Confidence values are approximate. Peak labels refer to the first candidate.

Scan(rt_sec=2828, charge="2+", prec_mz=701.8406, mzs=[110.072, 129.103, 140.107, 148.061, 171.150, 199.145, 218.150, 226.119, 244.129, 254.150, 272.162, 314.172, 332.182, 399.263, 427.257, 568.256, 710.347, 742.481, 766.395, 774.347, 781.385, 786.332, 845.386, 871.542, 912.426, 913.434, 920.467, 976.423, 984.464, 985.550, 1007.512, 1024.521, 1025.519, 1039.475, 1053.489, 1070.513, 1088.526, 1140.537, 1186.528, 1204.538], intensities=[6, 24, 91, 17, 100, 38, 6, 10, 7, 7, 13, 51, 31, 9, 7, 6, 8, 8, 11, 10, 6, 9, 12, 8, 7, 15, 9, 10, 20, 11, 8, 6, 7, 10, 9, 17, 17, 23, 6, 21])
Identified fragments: y1 = 148.061; y2 = 332.182; y6 = 774.347; y7 = 845.386; y8 = 976.423; y10 = 1204.538; b2 = 199.145; b3 = 314.172; b4 = 427.257; b7 = 766.395; b8 = 913.434; b9 = 984.464; y6-CH4SO = 710.347; y7-CH4SO = 781.385; y8-CH4SO = 912.426; y9-CH4SO = 1025.519; y10-CH4SO = 1140.537; y10-H2O = 1186.528; b9-CH4SO = 920.467; b10-H2O = 1053.489; a2 = 171.150; a4 = 399.263; internal-SK[Propionyl]-H2O = 254.150; internal-SK[Propionyl] = 272.162; imm(H) = 110.072
ID: VVDLMAHM[Oxidation]ASK[Propionyl]E, probability 90%
Precursor mass error: +2.4 ppm | Matched intensity: 65% | Protein: Glyceraldehyde-3-phosphate dehydrogenase (GAPDH, P04406) | Position in protein: 324-335 | Protein's organism: Homo sapiens | Measured neutral mass: 1401.667 Da | Order not fixed by the main ion series: none

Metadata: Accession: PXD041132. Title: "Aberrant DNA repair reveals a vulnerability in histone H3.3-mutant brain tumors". The sample originates from Homo sapiens. Recorded for this sample: strain: U2OS; material: cells (histone gel bands from total extract). The peptides come from proteins digested with trypsin. The measurements used Q Exactive HF as the mass spectrometer and HCD for fragmentation.